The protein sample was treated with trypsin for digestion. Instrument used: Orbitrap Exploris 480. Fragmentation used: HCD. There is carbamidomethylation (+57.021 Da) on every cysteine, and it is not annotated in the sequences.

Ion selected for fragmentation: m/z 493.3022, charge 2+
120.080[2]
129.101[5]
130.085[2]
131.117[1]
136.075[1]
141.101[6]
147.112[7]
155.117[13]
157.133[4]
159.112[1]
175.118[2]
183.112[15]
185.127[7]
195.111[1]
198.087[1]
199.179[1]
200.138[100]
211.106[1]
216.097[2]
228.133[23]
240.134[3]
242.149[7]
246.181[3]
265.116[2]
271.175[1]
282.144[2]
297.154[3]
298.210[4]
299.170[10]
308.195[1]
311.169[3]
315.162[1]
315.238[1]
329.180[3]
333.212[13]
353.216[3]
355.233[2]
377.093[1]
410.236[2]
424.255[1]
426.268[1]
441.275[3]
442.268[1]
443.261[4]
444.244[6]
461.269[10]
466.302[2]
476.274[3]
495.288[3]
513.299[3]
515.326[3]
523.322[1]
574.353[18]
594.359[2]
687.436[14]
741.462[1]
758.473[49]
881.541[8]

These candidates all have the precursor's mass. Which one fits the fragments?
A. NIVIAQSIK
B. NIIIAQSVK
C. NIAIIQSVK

Which one? C, NIAIIQSVK. How many b and y ions does each candidate match? 3 for A, 6 for B and 9 for C.

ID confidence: 0.99
What each peak is: 129.101 is y(1)-H2O, 130.085 is y(1)-NH3, 147.112 is y(1), 157.133 is internal IA-CO, 185.127 is internal IA, 198.087 is internal QS-H2O, 200.138 is a(2), 211.106 is b(2)-NH3, 216.097 is internal QS, 228.133 is b(2), 242.149 is internal IQ, 246.181 is y(2), 271.175 is a(3), 282.144 is b(3)-NH3, 297.154 is internal QSV-H2O, 298.210 is internal IAI, 299.170 is b(3), 311.169 is internal IQS-H2O, 315.162 is internal QSV, 329.180 is internal IQS, 333.212 is y(3), 355.233 is internal IIQ, 426.268 is internal AIIQ, 443.261 is y(4)-H2O, 444.244 is y(4)-NH3, 461.269 is y(4), 574.353 is y(5), 687.436 is y(6), 758.473 is y(7)